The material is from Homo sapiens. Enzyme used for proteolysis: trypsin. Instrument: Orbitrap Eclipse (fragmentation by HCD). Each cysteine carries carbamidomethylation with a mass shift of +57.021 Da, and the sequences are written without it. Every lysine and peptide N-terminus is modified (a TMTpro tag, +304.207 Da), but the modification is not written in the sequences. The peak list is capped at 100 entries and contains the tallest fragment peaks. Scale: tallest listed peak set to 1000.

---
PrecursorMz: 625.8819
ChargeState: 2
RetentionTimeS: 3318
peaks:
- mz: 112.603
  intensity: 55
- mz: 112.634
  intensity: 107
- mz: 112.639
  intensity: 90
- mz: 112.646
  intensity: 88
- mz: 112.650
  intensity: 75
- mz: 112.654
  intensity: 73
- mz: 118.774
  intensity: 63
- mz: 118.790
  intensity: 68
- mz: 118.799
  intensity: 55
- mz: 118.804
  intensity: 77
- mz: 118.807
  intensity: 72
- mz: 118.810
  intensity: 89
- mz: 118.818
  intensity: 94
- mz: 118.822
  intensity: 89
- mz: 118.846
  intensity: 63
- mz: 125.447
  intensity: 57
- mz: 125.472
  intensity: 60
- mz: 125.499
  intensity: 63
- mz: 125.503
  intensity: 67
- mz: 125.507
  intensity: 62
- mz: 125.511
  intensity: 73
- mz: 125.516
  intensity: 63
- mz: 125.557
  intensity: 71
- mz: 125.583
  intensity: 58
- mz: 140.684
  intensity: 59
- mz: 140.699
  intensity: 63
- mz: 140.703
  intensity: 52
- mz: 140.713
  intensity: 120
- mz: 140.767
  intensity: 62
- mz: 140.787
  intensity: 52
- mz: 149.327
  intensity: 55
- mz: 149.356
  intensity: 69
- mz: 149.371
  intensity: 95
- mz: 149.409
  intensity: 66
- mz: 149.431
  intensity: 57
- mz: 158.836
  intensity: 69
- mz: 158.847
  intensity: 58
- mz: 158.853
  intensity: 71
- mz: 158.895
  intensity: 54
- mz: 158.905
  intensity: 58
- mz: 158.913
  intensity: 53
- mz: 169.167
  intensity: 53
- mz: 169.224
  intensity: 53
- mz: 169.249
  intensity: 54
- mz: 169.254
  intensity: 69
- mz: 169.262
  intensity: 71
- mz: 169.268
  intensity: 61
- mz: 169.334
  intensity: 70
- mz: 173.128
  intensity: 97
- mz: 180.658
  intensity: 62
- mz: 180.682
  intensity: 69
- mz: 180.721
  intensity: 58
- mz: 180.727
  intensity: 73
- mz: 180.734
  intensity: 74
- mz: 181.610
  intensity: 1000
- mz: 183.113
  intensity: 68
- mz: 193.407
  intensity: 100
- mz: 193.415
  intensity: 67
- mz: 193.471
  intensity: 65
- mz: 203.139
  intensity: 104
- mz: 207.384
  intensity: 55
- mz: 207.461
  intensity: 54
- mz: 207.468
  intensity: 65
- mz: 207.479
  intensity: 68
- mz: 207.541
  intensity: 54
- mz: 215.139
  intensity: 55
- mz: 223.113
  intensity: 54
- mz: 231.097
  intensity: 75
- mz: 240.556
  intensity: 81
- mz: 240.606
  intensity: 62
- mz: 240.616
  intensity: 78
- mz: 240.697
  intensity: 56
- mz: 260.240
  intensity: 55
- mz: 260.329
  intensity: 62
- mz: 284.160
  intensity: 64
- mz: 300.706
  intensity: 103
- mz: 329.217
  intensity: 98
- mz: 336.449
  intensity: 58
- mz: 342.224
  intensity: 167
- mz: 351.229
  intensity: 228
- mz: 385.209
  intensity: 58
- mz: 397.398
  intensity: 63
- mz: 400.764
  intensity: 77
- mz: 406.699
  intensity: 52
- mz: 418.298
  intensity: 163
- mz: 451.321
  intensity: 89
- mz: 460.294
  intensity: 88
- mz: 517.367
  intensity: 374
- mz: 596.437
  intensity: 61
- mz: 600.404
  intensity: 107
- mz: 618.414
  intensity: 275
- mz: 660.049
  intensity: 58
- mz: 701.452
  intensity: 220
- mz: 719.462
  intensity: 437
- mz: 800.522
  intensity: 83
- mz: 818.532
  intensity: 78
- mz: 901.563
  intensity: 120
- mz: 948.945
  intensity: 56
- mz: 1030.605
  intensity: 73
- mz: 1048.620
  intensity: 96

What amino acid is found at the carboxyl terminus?
Alanine, A.

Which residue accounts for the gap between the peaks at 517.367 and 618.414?
The residue matching the gap of 101.047 is threonine (T), residue mass 101.048.

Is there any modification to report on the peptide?
No.

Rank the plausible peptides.
- LVTTVTEIA (very high)

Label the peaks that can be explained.
203.139  y2
418.298  b1
517.367  b2
600.404  b3-H2O
618.414  b3
701.452  b4-H2O
719.462  b4
800.522  b5-H2O
818.532  b5
901.563  b6-H2O
1030.605  b7-H2O
1048.620  b7

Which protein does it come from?
Adenylyl cyclase-associated protein 1 (CAP1, Q01518), residues 466 to 474.

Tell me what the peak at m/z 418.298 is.
The identity of the m/z 418.298 peak is b1: the first residue (L), charge 1+.

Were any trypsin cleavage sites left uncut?
No, none.

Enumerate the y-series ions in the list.
y2.